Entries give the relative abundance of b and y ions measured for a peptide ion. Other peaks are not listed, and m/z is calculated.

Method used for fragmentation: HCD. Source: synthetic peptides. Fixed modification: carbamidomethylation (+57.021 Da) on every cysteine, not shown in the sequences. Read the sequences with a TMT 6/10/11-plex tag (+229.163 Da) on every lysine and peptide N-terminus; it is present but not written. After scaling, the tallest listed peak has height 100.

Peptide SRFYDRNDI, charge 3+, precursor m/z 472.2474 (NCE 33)
132.1019	20% <y1>
237.1553	55% <b2++>
247.1288	10% <y2>
310.6895	5% <b3++>
317.2022	5% <b1>
392.2212	10% <b4++>
449.7346	100% <b5++>
517.2729	40% <y4>
527.7852	15% <b6++>
584.8067	10% <b7++>
632.2998	35% <y5>
795.3632	20% <y6>
942.4316	10% <y7>

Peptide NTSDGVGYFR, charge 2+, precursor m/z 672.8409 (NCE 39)
175.1190	52% <y1>
322.1874	7% <y2>
344.2131	26% <b1>
445.2608	9% <b2>
485.2507	3% <y3>
532.2928	6% <b3>
542.2722	7% <y4>
641.3406	2% <y5>
647.3198	49% <b4>
698.3621	100% <y6>
704.3412	27% <b5>
803.4097	14% <b6>
813.3890	4% <y7>
860.4312	36% <b7>
900.4210	7% <y8>
1001.4687	7% <y9>
1023.4944	13% <b8>
1170.5629	8% <b9>

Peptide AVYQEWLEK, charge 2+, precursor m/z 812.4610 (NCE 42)
301.2073	100% <b1>
376.2757	45% <y1>
400.2757	67% <b2>
505.3183	26% <y2>
563.3391	29% <b3>
618.4024	17% <y3>
691.3976	22% <b4>
804.4817	15% <y4>
820.4402	29% <b5>
933.5243	6% <y5>
1006.5195	9% <b6>
1061.5829	3% <y6>
1119.6036	3% <b7>
1224.6462	4% <y7>
1248.6462	2% <b8>
1323.7146	1% <y8>

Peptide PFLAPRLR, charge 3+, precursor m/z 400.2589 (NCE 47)
175.1190	68% <y1>
271.1821	22% <y4++>
288.2030	18% <y2>
306.7007	4% <y5++>
327.2230	11% <b1>
363.2427	3% <y6++>
436.7769	4% <y7++>
456.2869	15% <b6++>
474.2914	100% <b2>
541.3569	8% <y4>
587.3754	16% <b3>
612.3940	5% <y5>
658.4125	2% <b4>
725.4781	4% <y6>

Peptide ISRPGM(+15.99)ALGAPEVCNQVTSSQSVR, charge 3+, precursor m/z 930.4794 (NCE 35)
175.1190	38% <y1>
274.1874	7% <y2>
293.6974	4% <b3++>
343.2543	14% <b1>
361.2194	11% <y3>
370.7345	2% <b5++>
430.2863	8% <b2>
479.7707	2% <b7++>
489.2780	7% <y4>
536.3127	2% <b8++>
564.8235	12% <b9++>
576.3100	16% <y5>
600.3420	20% <b10++>
633.2988	1% <y11++>
648.8684	2% <b11++>
663.3420	34% <y6>
713.3897	32% <b12++>
740.4617	1% <b5>
747.3543	6% <y13++>
762.9240	12% <b13++>
764.3897	100% <y7>
795.8807	8% <y14++>
842.9393	8% <b14++>
863.4581	68% <y8>
899.9607	7% <b15++>
958.5342	1% <b7>
963.9900	7% <b16++>
991.5167	39% <y9>
1013.5242	2% <b17++>
1105.5596	51% <y10>
1128.6396	3% <b9>
1199.6768	12% <b10>
1265.5903	70% <y11>
1308.1595	2% <b23++>
1364.6587	30% <y12>
1425.7721	6% <b12>
1493.7013	12% <y13>
1524.8406	2% <b13>
1590.7540	34% <y14>
1661.7911	3% <y15>
1718.8126	8% <y16>
1831.8967	3% <y17>
1902.9338	2% <y18>

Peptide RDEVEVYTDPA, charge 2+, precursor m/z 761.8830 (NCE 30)
187.1077	31% <y2>
302.1347	6% <y3>
429.7296	6% <b5++>
479.2638	6% <b6++>
501.2982	2% <b2>
560.7955	8% <b7++>
611.3193	4% <b8++>
668.8328	100% <b9++>
717.3591	2% <b10++>
729.4092	1% <b4>
858.4518	4% <b5>
957.5203	5% <b6>
1120.5836	5% <b7>
1221.6312	3% <b8>
1336.6582	17% <b9>

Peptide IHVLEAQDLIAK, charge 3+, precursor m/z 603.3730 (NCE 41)
240.6602	18% <b2++>
290.1944	39% <b3++>
343.2543	22% <b1>
346.7365	16% <b4++>
376.2757	39% <y1>
411.2578	47% <b5++>
446.7763	18% <b6++>
447.3128	100% <y2>
480.3132	99% <b2>
510.8056	5% <b7++>
560.3969	50% <y3>
568.3191	20% <b8++>
579.3816	56% <b3>
673.4810	14% <y4>
692.4656	25% <b4>
788.5079	14% <y5>
821.5082	22% <b5>
892.5453	10% <b6>
916.5665	1% <y6>
987.6036	1% <y7>
1020.6039	1% <b7>
1135.6309	7% <b8>